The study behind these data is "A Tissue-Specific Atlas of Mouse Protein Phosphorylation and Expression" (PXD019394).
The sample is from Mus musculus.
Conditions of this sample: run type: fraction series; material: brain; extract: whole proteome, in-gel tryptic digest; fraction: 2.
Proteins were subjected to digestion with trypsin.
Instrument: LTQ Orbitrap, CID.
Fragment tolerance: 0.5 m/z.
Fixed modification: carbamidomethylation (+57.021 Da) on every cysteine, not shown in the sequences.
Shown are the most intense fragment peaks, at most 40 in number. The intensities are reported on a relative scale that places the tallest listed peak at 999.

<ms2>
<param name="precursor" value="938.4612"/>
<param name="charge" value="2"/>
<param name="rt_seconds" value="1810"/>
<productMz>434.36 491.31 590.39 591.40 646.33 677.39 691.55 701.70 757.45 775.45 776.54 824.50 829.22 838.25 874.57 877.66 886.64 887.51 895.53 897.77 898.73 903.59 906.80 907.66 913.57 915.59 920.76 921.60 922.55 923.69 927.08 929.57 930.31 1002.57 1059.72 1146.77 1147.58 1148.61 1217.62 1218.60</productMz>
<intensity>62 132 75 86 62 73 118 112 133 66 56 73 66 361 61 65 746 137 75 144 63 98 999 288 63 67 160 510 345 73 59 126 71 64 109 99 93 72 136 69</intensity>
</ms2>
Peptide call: SSQGDALASGPVETGPM[+15.9949]KK
How sure: 90%
Formula: C77H130N22O30S
Mass error: +1.8 ppm
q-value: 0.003
Protein: Serine/threonine-protein kinase mTOR (Mtor, Q9JLN9)
Location: 1239-1257
Neutral mass: 1874.908 Da
Stretches of unproven order: S1-D5, A6-L7, P11-E13, T14-K19
Fragment annotation: 677.39 is y6 | 701.70 is y14²⁺ | 874.57 is b10 | 929.57 is precursor-H2O²⁺ | 1002.57 is y9 | 1059.72 is y10 | 1146.77 is y11 | 1217.62 is y12 | 1218.60 is y12+i